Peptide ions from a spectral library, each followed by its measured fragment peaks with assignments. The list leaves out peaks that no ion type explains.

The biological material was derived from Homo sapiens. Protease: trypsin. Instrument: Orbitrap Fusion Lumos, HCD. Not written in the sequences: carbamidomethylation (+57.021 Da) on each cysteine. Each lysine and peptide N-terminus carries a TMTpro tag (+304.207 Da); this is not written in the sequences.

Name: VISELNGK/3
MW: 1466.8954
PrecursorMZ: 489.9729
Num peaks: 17
199.0715 8 SE-18 internal
217.0821 7 SE internal
305.2149 24 intact tag
376.2888 13 a1
404.2838 73 b1
451.3212 40 y1
508.3427 70 y2
517.3681 46 b2
586.3896 37 b3-18
604.4004 37 b3
605.3590 43 y3-17
622.3857 46 y3
705.4479 22 a4
715.4323 19 b4-18
718.4428 10 y4-17
733.4426 100 b4
846.5267 10 b5
Probability: 99%

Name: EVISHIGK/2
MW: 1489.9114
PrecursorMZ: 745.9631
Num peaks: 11
434.2562 34 b1
508.3420 100 y2
533.3268 53 b2
621.4267 65 y3
646.4099 32 b3
733.4395 54 b4
758.4828 53 y4
845.5181 53 y5
870.5009 80 b5
958.6067 48 y6
983.5837 73 b6
Probability: 99%

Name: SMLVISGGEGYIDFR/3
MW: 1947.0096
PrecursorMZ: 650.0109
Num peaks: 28
120.0809 3 immonium F
136.0757 7 immonium Y
173.1283 3 IS-28 internal
175.1189 8 y1
187.0712 6 GE internal
201.1233 3 IS internal
244.0928 4 GGE internal
305.1607 3 y2-17
305.2145 3 intact tag
322.1874 67 y2
392.2469 8 b1
437.2144 7 y3
505.2775 4 b2-18
523.2875 30 b2
550.2983 9 y4
608.3765 10 a3
636.3718 93 b3
707.4448 8 a4
713.3625 6 y5
735.4401 100 b4
770.3829 33 y6
848.5242 12 b5
899.4261 7 y7
956.4468 16 y8
1013.4682 35 y9
1082.4883 5 y10-18
1100.5001 57 y10
1213.5834 12 y11
Probability: 99%

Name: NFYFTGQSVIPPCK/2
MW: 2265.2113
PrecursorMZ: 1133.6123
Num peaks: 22
305.2137 3 intact tag
419.2578 9 b1
451.3195 7 y1
538.3314 3 a2
566.3260 8 b2
611.3511 5 y2
701.3947 4 a3
708.4037 13 y3
729.3896 11 b3
787.4441 3 y4-18
805.4563 100 y4
876.4573 11 b4
918.5415 5 y5
977.5069 7 b5
1034.5239 4 b6
1162.5863 7 b7
1231.5983 5 b8-18
1249.6184 11 b8
1330.6754 7 b9-18
1348.6849 13 b9
1433.7736 3 a10
1461.7692 19 b10
Probability: 99%